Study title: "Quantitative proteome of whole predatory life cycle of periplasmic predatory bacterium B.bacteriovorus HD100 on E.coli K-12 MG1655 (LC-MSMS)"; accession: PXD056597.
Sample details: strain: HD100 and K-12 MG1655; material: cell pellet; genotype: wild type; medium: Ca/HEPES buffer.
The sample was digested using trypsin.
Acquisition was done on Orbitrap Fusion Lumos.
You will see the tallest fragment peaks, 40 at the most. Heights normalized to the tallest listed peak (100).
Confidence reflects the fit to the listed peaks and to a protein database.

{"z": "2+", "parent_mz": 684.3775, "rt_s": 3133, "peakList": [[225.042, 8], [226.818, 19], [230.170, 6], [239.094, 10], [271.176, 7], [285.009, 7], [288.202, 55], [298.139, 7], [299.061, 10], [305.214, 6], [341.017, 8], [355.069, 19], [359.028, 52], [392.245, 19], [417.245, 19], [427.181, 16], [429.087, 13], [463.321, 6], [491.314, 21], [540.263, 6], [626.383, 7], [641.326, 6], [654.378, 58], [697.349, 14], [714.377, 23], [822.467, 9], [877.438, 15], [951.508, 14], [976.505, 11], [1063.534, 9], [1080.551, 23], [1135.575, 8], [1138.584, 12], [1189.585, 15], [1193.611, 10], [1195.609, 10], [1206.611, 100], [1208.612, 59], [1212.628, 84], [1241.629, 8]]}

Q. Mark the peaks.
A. 288.202 y2 +IR, 417.245 y3 +E, 714.377 y6 +PAE, 877.438 y7 +Y, 976.505 y8 +V, 392.245 b1 +(tmtpro)-S, 491.314 b2 +V, 654.378 b3 +Y, 822.467 b5 +PA, 951.508 b6 +E, 1080.551 b7 +E, 271.176 y2-NH3, 697.349 y6-NH3, 463.321 a2, 626.383 a3, 298.139 int PAE, 427.181 int PAEE, 540.263 int PAEEI, 305.214 tag ion

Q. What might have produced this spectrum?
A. (tmtpro)-SVYPAEEIR
Reliability: very strong, 99%
Could also be: none

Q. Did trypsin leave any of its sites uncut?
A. Count: 0.

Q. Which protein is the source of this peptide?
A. Putative ribosomal protein N-acetyltransferase (Bd1164, Q6MNS3), residues 3 to 11.

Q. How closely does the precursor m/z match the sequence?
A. Error -0.9 ppm vs. calculated m/z 684.3781.

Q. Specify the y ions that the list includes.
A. y2, y3, y6, y7 and y8.